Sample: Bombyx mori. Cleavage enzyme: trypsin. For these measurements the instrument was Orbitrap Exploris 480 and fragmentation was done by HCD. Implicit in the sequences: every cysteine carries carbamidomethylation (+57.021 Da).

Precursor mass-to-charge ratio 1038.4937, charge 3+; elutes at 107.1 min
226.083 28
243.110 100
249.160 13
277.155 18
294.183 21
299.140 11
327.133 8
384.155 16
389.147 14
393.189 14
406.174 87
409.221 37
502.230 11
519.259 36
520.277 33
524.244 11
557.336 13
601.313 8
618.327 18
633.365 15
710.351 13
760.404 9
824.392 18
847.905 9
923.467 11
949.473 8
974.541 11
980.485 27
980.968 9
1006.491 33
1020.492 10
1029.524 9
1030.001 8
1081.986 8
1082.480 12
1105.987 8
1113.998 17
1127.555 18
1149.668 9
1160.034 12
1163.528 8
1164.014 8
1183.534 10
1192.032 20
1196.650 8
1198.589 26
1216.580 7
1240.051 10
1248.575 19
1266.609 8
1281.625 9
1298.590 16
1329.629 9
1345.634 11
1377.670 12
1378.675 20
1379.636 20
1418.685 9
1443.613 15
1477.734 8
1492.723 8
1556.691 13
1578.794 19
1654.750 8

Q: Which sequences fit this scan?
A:
1. NQYLVLGVGTNWNGDHM(+15.99)AFGVNSVDSFR	99%

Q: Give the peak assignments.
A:
- 226.083: b2-17
- 243.110: b2
- 249.160: int YL-28
- 277.155: int YL
- 389.147: b3-17
- 406.174: b3
- 409.221: y3
- 502.230: b4-17
- 519.259: b4
- 524.244: y4
- 618.327: b5
- 710.351: y6
- 824.392: y7
- 923.467: y8
- 980.485: y9
- 1081.986: y20-64^2
- 1082.480: y20-64^2 M+1
- 1113.998: y20^2
- 1127.555: y10
- 1160.034: y22-64^2
- 1163.528: y21^2
- 1183.534: y22-17^2
- 1192.032: y22^2
- 1198.589: y11
- 1216.580: y23-64^2
- 1240.051: y23-17^2
- 1248.575: y23^2
- 1281.625: y12-64
- 1345.634: y12
- 1418.685: y13-64
- 1654.750: y15

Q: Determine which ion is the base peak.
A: m/z 243.110 is due to b2, that is, the first 2 residues (NQ), charge 1+.